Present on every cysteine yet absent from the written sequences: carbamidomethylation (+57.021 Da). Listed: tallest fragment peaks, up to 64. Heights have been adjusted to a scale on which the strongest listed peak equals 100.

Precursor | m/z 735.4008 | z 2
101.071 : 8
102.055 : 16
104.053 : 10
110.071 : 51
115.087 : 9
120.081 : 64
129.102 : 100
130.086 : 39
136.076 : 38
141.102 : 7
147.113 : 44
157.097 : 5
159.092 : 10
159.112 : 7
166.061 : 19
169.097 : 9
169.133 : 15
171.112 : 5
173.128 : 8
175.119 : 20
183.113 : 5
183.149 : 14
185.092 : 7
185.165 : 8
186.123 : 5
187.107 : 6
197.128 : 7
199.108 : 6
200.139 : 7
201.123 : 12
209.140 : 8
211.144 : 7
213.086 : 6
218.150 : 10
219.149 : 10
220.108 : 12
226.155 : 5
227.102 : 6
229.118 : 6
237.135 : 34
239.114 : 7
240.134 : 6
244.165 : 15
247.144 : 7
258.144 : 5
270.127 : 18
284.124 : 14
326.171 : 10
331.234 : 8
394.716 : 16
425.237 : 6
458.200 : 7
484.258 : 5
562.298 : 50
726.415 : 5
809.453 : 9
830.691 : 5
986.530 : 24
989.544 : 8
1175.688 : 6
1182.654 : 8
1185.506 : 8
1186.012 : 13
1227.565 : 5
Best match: [+27.9949]-MKPVPDLVPGNFK (25%); something unlisted (75%)
Labelled peaks:
y1 +K	147.113
y5	562.298
y9	986.530
y11 +PV	1182.654
b4	484.258
y1-H2O	129.102
y1-NH3	130.086
b2-H2O	270.127
internal PDL	326.171
internal VPDL	425.237
imm. M	104.053
imm. F	120.081

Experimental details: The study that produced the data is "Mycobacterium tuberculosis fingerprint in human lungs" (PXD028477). Organisms in this study: Homo sapiens and Mycobacterium tuberculosis H37Rv. Proof-of-concept study testing whether pulmonary tuberculosis can be diagnosed from exhaled breath condensate (EBC) by detecting Mycobacterium tuberculosis lipids, lipoarabinomannan and proteins. Label-free proteomics compared individual EBCs from smear-positive adult TB patients and culture- or smear-positive children with healthy adults, healthy children and adults with bacterial pneumonia, and followed some children during anti-TB treatment. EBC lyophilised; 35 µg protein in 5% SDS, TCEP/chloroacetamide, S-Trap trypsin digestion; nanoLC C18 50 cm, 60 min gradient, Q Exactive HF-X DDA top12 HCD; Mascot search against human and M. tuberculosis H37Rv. Recorded for this sample: material: exhaled breath condensate; extract: total protein, trypsin digest. Cleavage enzyme: trypsin. MS instrument: Q Exactive HF-X.